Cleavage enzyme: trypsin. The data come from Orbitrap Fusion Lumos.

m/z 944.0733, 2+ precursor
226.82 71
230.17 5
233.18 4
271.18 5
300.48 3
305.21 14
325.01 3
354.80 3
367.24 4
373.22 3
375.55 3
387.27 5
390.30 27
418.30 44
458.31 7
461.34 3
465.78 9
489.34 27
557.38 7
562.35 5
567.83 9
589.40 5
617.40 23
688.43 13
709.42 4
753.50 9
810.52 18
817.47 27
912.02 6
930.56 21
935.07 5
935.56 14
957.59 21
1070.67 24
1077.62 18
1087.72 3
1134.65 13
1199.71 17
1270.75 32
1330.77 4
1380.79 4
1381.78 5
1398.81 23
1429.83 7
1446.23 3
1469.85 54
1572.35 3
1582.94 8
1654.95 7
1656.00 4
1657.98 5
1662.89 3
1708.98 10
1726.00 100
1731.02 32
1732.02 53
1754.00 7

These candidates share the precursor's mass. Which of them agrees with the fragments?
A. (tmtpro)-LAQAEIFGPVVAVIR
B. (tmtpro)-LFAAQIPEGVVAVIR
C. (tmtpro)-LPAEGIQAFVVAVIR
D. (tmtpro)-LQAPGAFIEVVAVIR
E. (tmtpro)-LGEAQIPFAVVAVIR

Best fit: A

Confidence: 0.99
Ions assigned: y3 at 387.27, y4 at 458.31, y5 at 557.38, y7 at 753.50, y8 at 810.52, y9 at 957.59, y10 at 1070.67, y11 at 1199.71, y12 at 1270.75, y13 at 1398.81, y14 at 1469.85, b1 at 418.30, b2 at 489.34, b3 at 617.40, b4 at 688.43, b5 at 817.47, b6 at 930.56, b7 at 1077.62, b8 at 1134.65, b10 at 1330.77, b11 at 1429.83, y2-NH3 at 271.18, y13-H2O at 1380.79, y13-NH3 at 1381.78, b13-NH3 at 1582.94, a1 at 390.30, a2 at 461.34, a3 at 589.40, parent-H2O++ at 935.07, parent-NH3++ at 935.56, internal PVVA at 367.24, cleaved tag at 305.21